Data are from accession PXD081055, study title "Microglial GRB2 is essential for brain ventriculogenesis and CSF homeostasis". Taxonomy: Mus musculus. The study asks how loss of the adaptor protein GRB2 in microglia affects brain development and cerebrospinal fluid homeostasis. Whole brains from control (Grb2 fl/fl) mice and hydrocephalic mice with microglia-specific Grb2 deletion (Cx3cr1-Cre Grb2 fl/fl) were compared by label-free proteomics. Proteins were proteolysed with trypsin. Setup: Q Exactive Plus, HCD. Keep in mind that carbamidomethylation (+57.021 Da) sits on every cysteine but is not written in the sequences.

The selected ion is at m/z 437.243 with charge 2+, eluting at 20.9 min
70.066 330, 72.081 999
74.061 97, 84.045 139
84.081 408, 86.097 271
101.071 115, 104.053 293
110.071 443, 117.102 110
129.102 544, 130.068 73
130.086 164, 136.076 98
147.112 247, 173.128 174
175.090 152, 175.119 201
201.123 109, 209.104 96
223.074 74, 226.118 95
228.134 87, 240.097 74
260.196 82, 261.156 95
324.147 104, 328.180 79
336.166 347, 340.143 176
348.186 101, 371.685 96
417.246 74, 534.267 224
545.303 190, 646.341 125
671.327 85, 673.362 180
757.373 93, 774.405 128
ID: VTQQLER - 0.98
Modified residues: none
Chemical formula: C36H64N12O13
Theoretical neutral mass: 872.4716 Da
Backbone bonds with an ion: 5 of 6
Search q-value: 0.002
Source protein: Charged multivesicular body protein 6 (Chmp6, P0C0A3)
Location: 37-43
Observed mass: 872.471 Da
Residues the ladder does not order: L5-E6
Annotation:
72.081 immonium V
74.061 immonium T
84.045 immonium E-H2O
86.097 immonium L/I
101.071 immonium Q
173.128 a2
175.119 y1
201.123 b2
328.180 y5-H2O^2+
417.246 y3
545.303 y4
673.362 y5
774.405 y6
Another precursor seems to contribute: MAHWSNK (2+, m/z 437.21): y1 147.112, y2 261.156, b3 340.143, y3 348.186, y4 534.267, y5 671.327